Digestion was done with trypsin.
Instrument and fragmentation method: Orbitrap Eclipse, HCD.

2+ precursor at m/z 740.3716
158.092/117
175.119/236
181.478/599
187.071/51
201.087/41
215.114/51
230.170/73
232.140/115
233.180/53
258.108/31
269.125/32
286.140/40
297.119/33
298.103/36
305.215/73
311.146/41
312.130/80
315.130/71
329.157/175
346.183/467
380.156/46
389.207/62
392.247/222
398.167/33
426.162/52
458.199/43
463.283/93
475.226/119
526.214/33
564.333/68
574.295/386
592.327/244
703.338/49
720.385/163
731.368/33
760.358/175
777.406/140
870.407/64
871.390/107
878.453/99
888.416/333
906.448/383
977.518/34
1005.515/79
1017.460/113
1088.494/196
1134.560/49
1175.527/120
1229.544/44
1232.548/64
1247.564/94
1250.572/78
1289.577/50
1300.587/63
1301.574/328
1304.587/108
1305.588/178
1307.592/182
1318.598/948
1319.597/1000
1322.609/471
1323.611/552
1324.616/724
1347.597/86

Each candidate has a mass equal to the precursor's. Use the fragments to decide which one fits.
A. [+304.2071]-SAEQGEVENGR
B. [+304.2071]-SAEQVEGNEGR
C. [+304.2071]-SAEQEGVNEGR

The peptide is [+304.2071]-SAEQGEVENGR (A). Matched b and y ions: 18 for A, 12 for B and 14 for C.

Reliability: 99%
Interpreted peaks: 346.183 y3; 574.295 y5; 906.448 b6; 888.416 y8; 592.327 b3; 175.119 y1; 392.247 b1; 1088.494 y10; 329.157 y3-NH3; 760.358 y7; 720.385 b4; 777.406 b5; 475.226 y4; 158.092 y1-NH3; 232.140 y2; 1017.460 y9; 871.390 y8-NH3; 878.453 a6; 463.283 b2; 1005.515 b7; 305.215 tag ion; 315.130 internal-EQG; 564.333 a3; 870.407 y8-H2O; 215.114 y2-NH3; 1134.560 b8; 703.338 y6; 458.199 y4-NH3; 286.140 internal-GEV; 977.518 a7; 731.368 parent-H2O^2; 297.119 internal-EQG-H2O